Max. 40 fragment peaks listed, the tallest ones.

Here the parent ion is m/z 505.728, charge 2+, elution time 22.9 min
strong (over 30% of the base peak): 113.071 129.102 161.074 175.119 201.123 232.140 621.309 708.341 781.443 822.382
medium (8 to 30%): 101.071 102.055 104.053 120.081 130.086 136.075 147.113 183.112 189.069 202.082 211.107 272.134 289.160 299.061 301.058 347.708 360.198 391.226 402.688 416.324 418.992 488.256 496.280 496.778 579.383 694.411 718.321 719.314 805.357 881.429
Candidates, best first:
- GMNSNFQGR - confident
Molecular formula: C40H63N15O14S
Calculated mass: 1009.4400 Da
Intensity explained: 44%
Residues whose order the peaks leave open: G1-M2, N5-F6
Ion assignments:
101.07 imm. Q
104.05 imm. M
120.08 imm. F
161.07 a2
175.12 y1
189.07 b2
202.08 int NS
232.14 y2
360.20 y3
402.69 y7-H2O²⁺
621.31 y5
708.34 y6
805.36 y7-NH3
822.38 y7

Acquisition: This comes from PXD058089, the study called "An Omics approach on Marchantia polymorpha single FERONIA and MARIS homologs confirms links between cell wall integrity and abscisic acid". The biological source of the sample is Marchantia polymorpha. Conditions of this sample: run type: fraction series; material: thallus with rhizoids; pooled conditions: Tak-1, Tak-2, Mpfer-1, Mpmri-1; extract: strong cation exchange fractionation; fraction: SCX fraction 7. Protease for the digest: trypsin. The measurements used Q Exactive Plus as the mass spectrometer and HCD for fragmentation.